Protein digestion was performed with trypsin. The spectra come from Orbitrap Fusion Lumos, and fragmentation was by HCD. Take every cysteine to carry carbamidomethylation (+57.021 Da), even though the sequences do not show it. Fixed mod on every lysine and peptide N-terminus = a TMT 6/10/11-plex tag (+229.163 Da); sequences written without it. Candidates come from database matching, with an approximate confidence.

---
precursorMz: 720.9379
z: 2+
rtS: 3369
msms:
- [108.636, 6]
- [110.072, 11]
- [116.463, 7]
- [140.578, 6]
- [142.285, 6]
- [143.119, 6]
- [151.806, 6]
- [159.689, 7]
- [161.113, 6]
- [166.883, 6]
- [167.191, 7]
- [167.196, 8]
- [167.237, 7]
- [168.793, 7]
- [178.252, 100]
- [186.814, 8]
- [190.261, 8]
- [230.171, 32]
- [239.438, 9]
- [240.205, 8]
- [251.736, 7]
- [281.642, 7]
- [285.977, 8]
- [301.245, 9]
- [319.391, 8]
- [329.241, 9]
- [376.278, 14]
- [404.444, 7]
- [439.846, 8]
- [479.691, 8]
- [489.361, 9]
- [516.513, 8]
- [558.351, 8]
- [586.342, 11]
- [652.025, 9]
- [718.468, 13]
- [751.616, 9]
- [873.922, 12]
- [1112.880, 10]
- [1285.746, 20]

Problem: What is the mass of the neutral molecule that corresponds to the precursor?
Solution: Taking the proton mass 1.00728 off the m/z and then multiplying by 2 gives 1439.861 Da.

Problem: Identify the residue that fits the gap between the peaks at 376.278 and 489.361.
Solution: A gap of 113.083 fits leucine or isoleucine (L/I), residue mass 113.084.

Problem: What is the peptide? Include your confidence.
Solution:
  VQEHTQLK (confidence 0.98)

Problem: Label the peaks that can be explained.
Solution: immonium H (110.07), cleaved tag (230.17), a1 (301.25), b1 (329.24), y1 (376.28), y2 (489.36), a3 (558.35), b3 (586.34), y4 (718.47)

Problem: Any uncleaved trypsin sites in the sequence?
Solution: No.

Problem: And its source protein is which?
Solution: Transcriptional regulator, LysR family (Dhaf_0810, B8FWY7), residues 150 to 157.

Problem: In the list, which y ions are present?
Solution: y1, y2 and y4.